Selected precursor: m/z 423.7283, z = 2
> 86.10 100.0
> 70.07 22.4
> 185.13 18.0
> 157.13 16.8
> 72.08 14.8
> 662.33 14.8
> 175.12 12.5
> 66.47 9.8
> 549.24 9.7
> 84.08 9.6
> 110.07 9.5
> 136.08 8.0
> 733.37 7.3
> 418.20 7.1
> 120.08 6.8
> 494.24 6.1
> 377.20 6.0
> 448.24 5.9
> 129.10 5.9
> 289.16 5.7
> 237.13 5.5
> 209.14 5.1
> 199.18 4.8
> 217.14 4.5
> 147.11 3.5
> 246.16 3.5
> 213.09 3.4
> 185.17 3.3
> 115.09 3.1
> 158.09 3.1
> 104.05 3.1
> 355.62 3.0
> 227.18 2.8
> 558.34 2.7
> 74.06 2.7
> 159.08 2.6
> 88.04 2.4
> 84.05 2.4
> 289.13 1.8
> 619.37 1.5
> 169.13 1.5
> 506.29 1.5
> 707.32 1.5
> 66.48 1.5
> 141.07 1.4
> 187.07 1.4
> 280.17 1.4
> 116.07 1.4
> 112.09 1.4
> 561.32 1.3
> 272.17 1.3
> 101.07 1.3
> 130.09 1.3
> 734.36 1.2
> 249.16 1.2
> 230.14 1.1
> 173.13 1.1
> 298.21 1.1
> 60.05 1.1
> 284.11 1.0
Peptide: IALMEGGR (high, 99%)
Chemical formula: C35H63N11O11S
Error: -1.0 ppm
Taxon: Paracoccus denitrificans
Precursor neutral mass: 845.442 Da
Residues whose order the peaks leave open: none
Fragment annotation: 175.12 y1, 289.16 y3, 418.20 y4, 549.24 y5, 662.33 y6, 733.37 y7, 185.13 b2, 298.21 b3, 158.09 y1-NH3, 157.13 a2, 159.08 internal EG-CO, 187.07 internal EG, 84.05 imm E-H2O, 86.10 imm L/I, 104.05 imm M, 112.09 imm R-NH3
Another precursor seems to contribute: HVAADPDLAAMR, 3+, precursor 422.88. Ions: 237.13 b2, 377.20 y3, 448.24 y4, 494.24 b5, 561.32 y5

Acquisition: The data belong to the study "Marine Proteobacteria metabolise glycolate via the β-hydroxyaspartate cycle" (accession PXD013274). Source organism: Paracoccus denitrificans PD1222. The sample: strain: PD1222; material: cells; time: mid-exponential phase; extract: SDS lysate, tryptic peptides (SP3). Protease: trypsin. Recorded on Q Exactive.